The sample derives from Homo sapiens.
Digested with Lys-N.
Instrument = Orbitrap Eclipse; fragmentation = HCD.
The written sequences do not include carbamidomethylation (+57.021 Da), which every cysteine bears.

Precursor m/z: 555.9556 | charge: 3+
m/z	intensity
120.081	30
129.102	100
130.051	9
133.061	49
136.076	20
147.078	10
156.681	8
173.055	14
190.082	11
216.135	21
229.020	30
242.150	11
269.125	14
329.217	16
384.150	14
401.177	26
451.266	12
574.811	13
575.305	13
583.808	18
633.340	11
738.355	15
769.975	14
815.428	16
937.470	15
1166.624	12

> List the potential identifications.
* SKIGSLDNITHVPGGGN (high)

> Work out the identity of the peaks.
y1 (133.061), y5 (401.177), b2 (216.135), b11++ (583.808), b8 (815.428), b3 (329.217), y8 (738.355), internal PGGG (269.125), y2-NH3 (173.055), y5-NH3 (384.150), b11-NH3++ (575.305), b11-H2O++ (574.811), internal ITHV (451.266), b11 (1166.624), b12++ (633.340), y2 (190.082)

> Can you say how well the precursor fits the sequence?
We calculate m/z 555.9567, so the error is -1.9 ppm.